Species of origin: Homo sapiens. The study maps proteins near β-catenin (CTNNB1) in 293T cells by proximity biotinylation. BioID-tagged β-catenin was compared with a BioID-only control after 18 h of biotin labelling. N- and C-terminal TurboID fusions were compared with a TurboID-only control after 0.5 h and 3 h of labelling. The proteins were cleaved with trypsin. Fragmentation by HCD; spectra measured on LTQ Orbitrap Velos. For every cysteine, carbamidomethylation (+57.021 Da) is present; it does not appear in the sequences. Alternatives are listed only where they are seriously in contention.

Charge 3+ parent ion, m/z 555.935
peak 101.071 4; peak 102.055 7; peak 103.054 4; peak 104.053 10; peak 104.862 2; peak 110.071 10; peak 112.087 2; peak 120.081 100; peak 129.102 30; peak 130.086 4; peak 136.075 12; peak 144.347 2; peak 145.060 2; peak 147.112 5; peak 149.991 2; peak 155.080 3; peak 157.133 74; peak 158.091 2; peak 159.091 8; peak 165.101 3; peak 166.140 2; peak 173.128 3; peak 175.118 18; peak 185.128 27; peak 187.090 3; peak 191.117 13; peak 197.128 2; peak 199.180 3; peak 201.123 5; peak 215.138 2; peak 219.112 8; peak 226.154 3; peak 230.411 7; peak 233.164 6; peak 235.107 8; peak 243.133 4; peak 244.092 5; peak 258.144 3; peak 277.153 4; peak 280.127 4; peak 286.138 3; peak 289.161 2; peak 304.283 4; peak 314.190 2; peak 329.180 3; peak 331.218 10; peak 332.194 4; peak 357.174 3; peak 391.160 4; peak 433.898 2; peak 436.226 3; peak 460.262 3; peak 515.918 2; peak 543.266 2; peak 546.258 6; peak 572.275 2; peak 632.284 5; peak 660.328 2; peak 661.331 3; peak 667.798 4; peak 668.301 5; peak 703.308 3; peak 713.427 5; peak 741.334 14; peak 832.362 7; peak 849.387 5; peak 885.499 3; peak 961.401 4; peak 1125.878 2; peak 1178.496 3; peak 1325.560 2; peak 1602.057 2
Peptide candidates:
- ALFAGDIEEMEERR [very high, 99%]
PTMs: none
Elemental formula: C70H112N20O25S
Theoretical neutral mass: 1664.7828 Da
Observed mass: 1664.783 Da
Order not fixed by the main ion series: A1-L2, G5-D6, I7-E8, E9-E12
Annotated peaks:
- y1 +R, 175.118
- y2 +R, 331.218
- y6, 849.387
- y8(2+) +IE, 546.258
- y10(2+) +GD, 632.284
- y11(2+) +A, 667.798
- y12(2+) +F, 741.334
- b2 +AL, 185.128
- b3 +F, 332.194
- y1-NH3, 158.091
- y4-NH3, 572.275
- y5-NH3, 703.308
- y6-NH3, 832.362
- y7-NH3, 961.401
- a2, 157.133
- internal FA-CO, 191.117
- internal IE-CO, 215.138
- internal FA, 219.112
- internal IE, 243.133
- internal AGD, 244.092
- internal GDI, 286.138
- internal AGDI, 357.174
- internal FAGD, 391.160
- imm(E), 102.055
- imm(M), 104.053
- imm(R-NH3), 112.087
- imm(F), 120.081
- y11(2+) isotope, 668.301